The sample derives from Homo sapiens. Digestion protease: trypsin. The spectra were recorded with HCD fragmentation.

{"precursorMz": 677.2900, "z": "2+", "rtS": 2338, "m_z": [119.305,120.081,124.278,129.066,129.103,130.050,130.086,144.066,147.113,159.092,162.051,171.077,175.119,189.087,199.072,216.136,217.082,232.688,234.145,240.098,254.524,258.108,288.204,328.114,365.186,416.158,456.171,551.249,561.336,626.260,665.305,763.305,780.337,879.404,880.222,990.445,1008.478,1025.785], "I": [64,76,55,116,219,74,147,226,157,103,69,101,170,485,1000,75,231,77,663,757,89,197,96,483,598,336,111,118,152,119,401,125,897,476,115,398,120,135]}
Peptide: DTEQVDNWMSK via the M+1 peak (prob. 0.85); something else (prob. 0.15)
Mods: none | Theoretical neutral mass: 1351.5714 Da | Backbone bonds with an ion: 7 of 10 | Source protein: Spectrin alpha chain, non-erythrocytic 1 (SPTAN1, Q13813) | Location: 475-485 | Species: Homo sapiens | Precursor neutral mass: 1352.565 Da (M+1 peak) | Order not fixed by the main ion series: D1-T2, E3-Q4, N7-W8
Annotation:
m/z 129.103: y1-H2O
m/z 130.086: y1-NH3
m/z 147.113: y1
m/z 159.092: imm(W)
m/z 189.087: a2
m/z 199.072: b2-H2O
m/z 216.136: y2-H2O
m/z 217.082: b2
m/z 234.145: y2
m/z 240.098: int. EQ-H2O
m/z 258.108: int. EQ
m/z 328.114: b3-H2O
m/z 365.186: y3
m/z 416.158: int. DNW
m/z 456.171: b4-H2O
m/z 665.305: y5
m/z 763.305: y6-NH3
m/z 780.337: y6
m/z 879.404: y7
m/z 990.445: y8-NH3